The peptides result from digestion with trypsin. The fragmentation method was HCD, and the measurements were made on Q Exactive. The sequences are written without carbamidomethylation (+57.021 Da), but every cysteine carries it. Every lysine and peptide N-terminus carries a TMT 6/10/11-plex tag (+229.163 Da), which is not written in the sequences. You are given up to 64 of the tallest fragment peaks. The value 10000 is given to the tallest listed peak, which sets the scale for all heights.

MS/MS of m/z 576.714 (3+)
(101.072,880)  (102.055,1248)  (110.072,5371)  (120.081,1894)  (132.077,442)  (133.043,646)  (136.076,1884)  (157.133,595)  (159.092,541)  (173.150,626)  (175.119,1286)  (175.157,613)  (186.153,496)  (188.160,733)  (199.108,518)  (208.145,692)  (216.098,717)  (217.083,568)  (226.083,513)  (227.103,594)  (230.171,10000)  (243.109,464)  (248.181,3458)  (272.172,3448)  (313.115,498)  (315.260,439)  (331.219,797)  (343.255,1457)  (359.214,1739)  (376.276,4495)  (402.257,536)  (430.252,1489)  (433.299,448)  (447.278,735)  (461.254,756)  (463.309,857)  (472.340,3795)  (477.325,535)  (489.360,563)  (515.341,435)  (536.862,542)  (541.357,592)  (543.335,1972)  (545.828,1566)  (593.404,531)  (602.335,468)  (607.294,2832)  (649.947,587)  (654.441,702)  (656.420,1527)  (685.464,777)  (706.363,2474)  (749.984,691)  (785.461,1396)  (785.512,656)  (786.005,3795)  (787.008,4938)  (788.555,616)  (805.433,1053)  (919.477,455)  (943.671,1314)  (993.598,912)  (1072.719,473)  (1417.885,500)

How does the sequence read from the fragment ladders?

The precursor is at m/z 576.714, its charge is 3+, and its neutral mass is 1727.120 Da.

From the C-terminus, the y series, with water plus one proton (19.018) as its origin:
y1 376.276: +357.258 = K(+229.16)
y 943.671: +567.395 = a gap that this step does not resolve
y 1072.719: +129.048 = E
How far from the last y ion to MH+? 655.41 = a gap that this step does not resolve

The b series is read from the N-terminus and starts from a proton (1.007):
b1 359.214: +358.207 = E with the terminal +229.16
b2 430.252: +71.038 = A
b3 543.335: +113.083 = L/I
b4 656.420: +113.085 = L/I
b5 785.461: +129.041 = E

Together the steps give EALLE[567.395]K, with each open stretch written as its mass. I and L are not distinguished.

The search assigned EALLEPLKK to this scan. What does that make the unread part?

PLK[TMT6plex] accounts for the 567.395 gap (calc. 567.395).
Peptide mass: 1727.117 Da (calculated).

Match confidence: 98%
Interpreted peaks: immonium E 102.055, tag ion 230.171, a1 331.219, b1 359.214, y1 376.276, a2 402.257, b2 430.252, y4 2+ 472.340, a3 515.341, y5 2+ 536.862, b3 543.335, y6 2+ 593.404, y7 2+ 649.947, b4 656.420, y8 2+ 685.464, b5 785.461, y4 943.671, y5 1072.719